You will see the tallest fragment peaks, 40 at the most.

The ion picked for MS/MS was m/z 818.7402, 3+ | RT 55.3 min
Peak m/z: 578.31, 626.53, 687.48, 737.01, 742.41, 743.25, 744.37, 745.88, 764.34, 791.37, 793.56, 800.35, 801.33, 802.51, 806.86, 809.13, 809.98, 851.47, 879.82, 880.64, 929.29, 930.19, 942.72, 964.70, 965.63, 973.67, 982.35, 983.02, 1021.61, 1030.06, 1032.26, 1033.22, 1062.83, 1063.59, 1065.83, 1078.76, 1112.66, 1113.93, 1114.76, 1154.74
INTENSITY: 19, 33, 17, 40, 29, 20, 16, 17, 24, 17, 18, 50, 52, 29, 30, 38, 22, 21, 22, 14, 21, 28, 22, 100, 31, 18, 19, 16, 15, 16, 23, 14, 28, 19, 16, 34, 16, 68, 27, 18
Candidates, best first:
#1 EEM[Oxidation]KGTIDGELATVISSVSLAC[Carbamidomethyl]K (90%)
Error: -1.7 ppm
Bonds covered: 5 of 22
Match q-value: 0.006
Peak assignments: y5 (578.31), b13-H2O^2+ (687.48), b14-H2O^2+ (737.01), b14^2+ (745.88), y7 (764.34), b15-H2O^2+ (793.56), y8 (851.47), b18-H2O^2+ (930.19), y9 (964.70), y9 isotope (965.63), b19-H2O^2+ (973.67), b19^2+ (982.35), b20-H2O^2+ (1030.06)

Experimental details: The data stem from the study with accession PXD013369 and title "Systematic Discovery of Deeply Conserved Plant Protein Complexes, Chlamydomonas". Material from Chlamydomonas reinhardtii was analysed. Conditions of this sample: run type: fraction series; material: whole cells; fraction: 50. The protein sample was treated with trypsin for digestion. Fragmentation type: CID. Expect fragment mass errors of up to 0.5 m/z.